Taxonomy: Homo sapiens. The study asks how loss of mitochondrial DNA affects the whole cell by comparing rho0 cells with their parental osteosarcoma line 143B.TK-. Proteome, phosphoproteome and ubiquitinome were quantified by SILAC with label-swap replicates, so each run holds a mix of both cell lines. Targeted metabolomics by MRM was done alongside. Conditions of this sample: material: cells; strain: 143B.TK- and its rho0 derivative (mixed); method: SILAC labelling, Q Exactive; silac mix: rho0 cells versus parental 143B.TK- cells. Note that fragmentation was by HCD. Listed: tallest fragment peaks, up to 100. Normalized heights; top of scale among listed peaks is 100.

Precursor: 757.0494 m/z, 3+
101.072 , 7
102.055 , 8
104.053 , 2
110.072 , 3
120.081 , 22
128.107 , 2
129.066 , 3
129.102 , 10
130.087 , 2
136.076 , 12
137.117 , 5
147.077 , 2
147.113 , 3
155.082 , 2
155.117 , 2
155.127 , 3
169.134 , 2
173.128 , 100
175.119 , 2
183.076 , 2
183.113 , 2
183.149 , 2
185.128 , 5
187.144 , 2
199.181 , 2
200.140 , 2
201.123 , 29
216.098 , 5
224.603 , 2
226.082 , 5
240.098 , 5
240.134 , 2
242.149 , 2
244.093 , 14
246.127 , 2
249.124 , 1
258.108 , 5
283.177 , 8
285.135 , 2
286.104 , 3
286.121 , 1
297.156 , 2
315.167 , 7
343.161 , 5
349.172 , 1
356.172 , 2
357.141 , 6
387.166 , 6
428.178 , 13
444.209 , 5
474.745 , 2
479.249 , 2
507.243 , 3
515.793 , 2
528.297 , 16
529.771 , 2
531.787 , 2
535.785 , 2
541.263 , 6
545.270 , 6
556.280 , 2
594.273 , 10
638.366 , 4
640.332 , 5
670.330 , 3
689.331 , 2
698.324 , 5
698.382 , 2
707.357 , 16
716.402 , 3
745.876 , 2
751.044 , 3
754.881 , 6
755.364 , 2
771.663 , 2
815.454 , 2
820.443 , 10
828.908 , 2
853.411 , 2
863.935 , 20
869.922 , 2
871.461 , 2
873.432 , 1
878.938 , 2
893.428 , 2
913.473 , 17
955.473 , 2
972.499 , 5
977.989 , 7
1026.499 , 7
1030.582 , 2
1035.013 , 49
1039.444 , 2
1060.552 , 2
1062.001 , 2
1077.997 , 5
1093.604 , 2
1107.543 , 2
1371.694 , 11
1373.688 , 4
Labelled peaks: y1 at 147.113; y3 at 349.172; y5 at 507.243; y6 at 594.273; y7 at 707.357; y8 at 820.443; y10 at 1030.582; y10^2 at 515.793; y13 at 1371.694; y14^2 at 754.881; y16^2 at 863.935; y17^2 at 913.473; y18^2 at 977.989; y19^2 at 1035.013; b2 at 201.123; b3 at 315.167; b4 at 444.209; y1-H2O at 129.102; y1-NH3 at 130.087; y14-H2O^2 at 745.876; y19-NH3^2 at 1026.499; b2-H2O at 183.113; b3-H2O at 297.156; a2 at 173.128; parent-H2O^3 at 751.044; int. NE-CO at 216.098; int. NE-H2O at 226.082; int. NE at 244.093; int. FH at 285.135; int. NEV at 343.161; int. AFH at 356.172; imm(E) at 102.055; imm(H) at 110.072; imm(F) at 120.081
Putative peptide: SINEVAFHPDEPIIISASSDK [99%]
Elemental formula: C100H157N25O35 | Calculated mass: 2268.1274 Da | Share of listed intensity explained: 64% | Cleavages seen: 13 of 20 | From protein: U5 small nuclear ribonucleoprotein 40 kDa protein (SNRNP40, Q96DI7) | Neutral mass: 2268.126 Da | Order not shown by the fragments: S1-I2, A6-F7, P9-E11, P12-I13, A17-S18, S19-D20